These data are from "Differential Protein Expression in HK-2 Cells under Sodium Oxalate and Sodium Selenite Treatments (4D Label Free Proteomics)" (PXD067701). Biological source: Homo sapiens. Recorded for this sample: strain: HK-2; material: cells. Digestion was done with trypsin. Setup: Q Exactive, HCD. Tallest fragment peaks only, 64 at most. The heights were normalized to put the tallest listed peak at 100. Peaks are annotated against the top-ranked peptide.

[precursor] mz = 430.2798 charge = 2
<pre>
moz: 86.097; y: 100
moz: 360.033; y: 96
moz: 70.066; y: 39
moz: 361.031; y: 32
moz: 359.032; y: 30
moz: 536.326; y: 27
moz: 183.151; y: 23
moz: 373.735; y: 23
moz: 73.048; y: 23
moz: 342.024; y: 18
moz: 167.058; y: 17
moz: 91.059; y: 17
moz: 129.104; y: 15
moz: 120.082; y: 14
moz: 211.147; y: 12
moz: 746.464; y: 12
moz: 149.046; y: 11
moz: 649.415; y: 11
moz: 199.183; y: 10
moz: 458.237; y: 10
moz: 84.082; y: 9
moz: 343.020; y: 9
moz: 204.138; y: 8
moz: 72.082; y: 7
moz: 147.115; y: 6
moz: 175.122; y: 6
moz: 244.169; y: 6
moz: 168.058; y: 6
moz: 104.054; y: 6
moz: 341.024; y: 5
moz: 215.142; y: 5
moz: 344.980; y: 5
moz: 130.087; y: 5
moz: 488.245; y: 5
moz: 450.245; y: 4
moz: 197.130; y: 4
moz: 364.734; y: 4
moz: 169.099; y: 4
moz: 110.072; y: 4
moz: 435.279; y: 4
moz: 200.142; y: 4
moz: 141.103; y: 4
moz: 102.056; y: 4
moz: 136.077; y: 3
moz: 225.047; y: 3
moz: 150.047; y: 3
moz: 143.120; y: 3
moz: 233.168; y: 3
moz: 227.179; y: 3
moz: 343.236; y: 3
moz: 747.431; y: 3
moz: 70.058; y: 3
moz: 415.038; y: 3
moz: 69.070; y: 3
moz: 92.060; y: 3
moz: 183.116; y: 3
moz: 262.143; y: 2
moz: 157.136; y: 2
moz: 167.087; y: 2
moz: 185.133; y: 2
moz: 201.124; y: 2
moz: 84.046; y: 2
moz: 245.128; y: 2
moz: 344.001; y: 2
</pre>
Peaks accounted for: 70.066 -> immonium P | 86.097 -> immonium L/I | 120.082 -> immonium F | 175.122 -> y1 | 183.151 -> a2 | 211.147 -> b2 | 364.734 -> y6-H2O²⁺ | 373.735 -> y6²⁺ | 435.279 -> y3 | 536.326 -> y4 | 649.415 -> y5 | 746.464 -> y6
Possible identities: {"IPITFLR": "high", "LPITFLR": "very low"}
The sequence fits with Ile and with Leu.
Mods: none; Molecular formula: C42H70N10O9; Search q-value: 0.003; Neutral mass: 858.545 Da